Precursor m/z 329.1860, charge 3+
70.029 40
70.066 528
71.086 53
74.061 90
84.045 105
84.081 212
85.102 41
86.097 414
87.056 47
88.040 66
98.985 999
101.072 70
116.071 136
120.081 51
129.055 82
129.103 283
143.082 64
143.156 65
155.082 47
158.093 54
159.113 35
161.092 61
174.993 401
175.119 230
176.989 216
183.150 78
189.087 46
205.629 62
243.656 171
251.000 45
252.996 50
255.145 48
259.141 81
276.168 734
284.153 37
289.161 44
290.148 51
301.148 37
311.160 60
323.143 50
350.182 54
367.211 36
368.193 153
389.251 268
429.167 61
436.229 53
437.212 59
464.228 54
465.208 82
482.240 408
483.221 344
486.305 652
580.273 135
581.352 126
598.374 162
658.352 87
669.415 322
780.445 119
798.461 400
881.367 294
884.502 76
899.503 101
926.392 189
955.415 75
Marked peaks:
| m/z | ion |
|---|---|
| 70.066 | imm P |
| 74.061 | imm T |
| 84.045 | imm Q-NH3 |
| 84.081 | imm K-NH3 |
| 86.097 | imm L/I |
| 88.040 | imm D |
| 101.072 | a1 |
| 158.093 | y1-NH3 |
| 175.119 | y1 |
| 243.656 | y4++ |
| 259.141 | y2-NH3 |
| 276.168 | y2 |
| 290.148 | b6-H2O++ |
| 301.148 | int(KGD) |
| 367.211 | b4-H2O |
| 368.193 | b4-NH3 |
| 389.251 | y3 |
| 482.240 | b5-H2O |
| 483.221 | b5-NH3 |
| 486.305 | y4 |
| 580.273 | b6-NH3 |
| 658.352 | y6 |
Best hit: QAKGDPITR - very strong, 99%
Formula: C41H72N14O14; Precursor error: +0.9 ppm; Share of listed intensity explained: 48%; Backbone bonds with an ion: 5 of 8; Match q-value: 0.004; Protein: Pogo transposable element with KRAB domain (POGK, Q9P215); Position in protein: 274-282; Precursor neutral mass: 984.536 Da; Residues whose order the peaks leave open: Q1-K3, G4-D5

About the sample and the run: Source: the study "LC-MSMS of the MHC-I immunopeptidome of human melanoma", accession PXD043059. Sample species: Homo sapiens. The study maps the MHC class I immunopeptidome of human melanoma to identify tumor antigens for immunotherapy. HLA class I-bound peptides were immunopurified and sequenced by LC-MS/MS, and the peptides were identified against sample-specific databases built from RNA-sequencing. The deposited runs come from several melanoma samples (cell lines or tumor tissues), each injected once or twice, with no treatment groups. Experimental condition: extract: MHC class I immunoprecipitated peptides. Measurement was carried out with no protease digestion. The measurements were made on orbitrap.